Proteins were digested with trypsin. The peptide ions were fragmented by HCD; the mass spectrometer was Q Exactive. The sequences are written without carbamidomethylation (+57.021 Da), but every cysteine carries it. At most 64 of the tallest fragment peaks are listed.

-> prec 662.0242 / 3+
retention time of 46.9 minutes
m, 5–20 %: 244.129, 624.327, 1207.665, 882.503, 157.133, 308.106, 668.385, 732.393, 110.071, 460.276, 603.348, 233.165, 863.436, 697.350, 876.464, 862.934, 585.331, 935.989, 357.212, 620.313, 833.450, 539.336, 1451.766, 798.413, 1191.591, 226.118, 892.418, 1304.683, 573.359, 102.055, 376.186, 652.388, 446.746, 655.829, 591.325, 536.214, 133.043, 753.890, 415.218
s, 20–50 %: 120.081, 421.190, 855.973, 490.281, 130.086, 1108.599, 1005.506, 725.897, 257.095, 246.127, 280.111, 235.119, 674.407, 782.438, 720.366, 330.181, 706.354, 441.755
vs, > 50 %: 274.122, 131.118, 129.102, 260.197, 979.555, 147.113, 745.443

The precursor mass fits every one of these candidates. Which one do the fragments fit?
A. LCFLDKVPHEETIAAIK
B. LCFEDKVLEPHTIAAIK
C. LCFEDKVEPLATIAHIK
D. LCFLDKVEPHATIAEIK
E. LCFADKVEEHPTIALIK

Which one? D, LCFLDKVEPHATIAEIK. For the b and y ions, the match counts are 15 for A, 12 for B, 9 for C, 26 for D and 8 for E.

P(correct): 0.99
Marked peaks: y1 147.11; y2 260.20; y4 460.28; y5 573.36; y6 674.41; y7 745.44; y8 882.50; y8(2+) 441.76; y9 979.56; y9(2+) 490.28; y10 1108.60; y11 1207.67; y12(2+) 668.39; y13(2+) 725.90; y14(2+) 782.44; y15(2+) 855.97; y16(2+) 935.99; y16(3+) 624.33; b2 274.12; b3 421.19; b7 876.46; b8 1005.51; b10(2+) 620.31; b11(2+) 655.83; b12(2+) 706.35; b14(2+) 798.41; b15(2+) 862.93; y1-H2O 129.10; y1-NH3 130.09; b12-H2O(2+) 697.35; b13-H2O(2+) 753.89; a2 246.13; int PH 235.12; int DK 244.13; int CF-CO 280.11; int CF 308.11; int LDK 357.21; int FLD 376.19; int TIAE 415.22; int CFLD 536.21; int PHATIA 591.33; immonium E 102.06; immonium H 110.07; immonium F 120.08; immonium C(cam) 133.04; b15(2+) isotope 863.44